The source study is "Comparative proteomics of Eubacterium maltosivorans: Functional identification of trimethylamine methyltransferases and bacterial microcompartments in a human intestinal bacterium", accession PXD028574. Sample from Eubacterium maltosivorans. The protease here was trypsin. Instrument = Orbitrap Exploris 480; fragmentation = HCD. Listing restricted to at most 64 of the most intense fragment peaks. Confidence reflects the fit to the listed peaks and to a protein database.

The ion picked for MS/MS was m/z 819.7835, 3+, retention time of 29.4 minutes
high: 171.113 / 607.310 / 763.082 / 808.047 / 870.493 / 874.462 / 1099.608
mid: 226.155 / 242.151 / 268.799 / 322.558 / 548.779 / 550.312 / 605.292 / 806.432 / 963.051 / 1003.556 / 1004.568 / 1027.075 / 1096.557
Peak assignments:
- b2, 171.113
- internal-PK, 226.155
- b3, 242.151
- y10²⁺, 550.312
- b6, 605.292
- y5, 607.310
- y21³⁺, 763.082
- y16²⁺, 870.493
- y8, 874.462
- y19²⁺, 1027.075
- y10, 1099.608
First choice: VAAYEAIVKGENIPKPGIPESFK (prob. 0.90)
Chemical formula: C114H181N27O33
Precursor error: -1.2 ppm
Bond coverage: 8 of 22
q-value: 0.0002
Protein: DNA-directed RNA polymerase subunit beta (rpoB, A0A4P9C8F8)
Species: Eubacterium maltosivorans
Residues whose order the peaks leave open: V1-A2, E5-A6, V8-I13, P14-K15, P16-I18, P19-K23